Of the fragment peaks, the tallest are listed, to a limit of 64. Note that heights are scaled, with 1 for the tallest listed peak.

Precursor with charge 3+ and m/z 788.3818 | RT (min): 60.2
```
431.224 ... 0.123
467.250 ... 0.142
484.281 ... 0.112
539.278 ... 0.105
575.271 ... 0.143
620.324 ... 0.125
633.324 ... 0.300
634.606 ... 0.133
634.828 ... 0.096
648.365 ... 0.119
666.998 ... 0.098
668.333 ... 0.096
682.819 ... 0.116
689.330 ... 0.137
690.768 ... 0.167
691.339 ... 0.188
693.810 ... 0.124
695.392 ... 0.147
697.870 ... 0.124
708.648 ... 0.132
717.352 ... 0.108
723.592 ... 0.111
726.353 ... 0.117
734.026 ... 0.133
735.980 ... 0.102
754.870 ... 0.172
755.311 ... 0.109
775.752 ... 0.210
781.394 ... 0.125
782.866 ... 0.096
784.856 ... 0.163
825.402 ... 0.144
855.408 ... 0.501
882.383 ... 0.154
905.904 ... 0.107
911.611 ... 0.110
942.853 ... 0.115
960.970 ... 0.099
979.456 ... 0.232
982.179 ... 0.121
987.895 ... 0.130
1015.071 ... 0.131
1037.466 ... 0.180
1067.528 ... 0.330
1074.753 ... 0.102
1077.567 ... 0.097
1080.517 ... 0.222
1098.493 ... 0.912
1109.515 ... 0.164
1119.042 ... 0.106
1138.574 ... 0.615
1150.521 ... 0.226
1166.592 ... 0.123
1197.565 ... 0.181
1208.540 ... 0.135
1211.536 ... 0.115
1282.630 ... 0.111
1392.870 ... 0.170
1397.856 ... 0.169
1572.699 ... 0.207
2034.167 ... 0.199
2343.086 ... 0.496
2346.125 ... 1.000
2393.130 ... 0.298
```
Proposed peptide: (-17.03)-QKQVKDNENVVNEYSSELEK
Reliability: 60%
Precursor neutral mass: 2362.124 Da
Peak annotations:
1098.493,y9
855.408,y7
633.324,b11²⁺
1197.565,y10
754.870,b13²⁺
1166.592,b10

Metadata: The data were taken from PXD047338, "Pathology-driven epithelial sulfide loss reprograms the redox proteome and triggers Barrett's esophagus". Species sampled: Homo sapiens. Protease for the digest: trypsin. These spectra were measured on timsTOF Pro 2.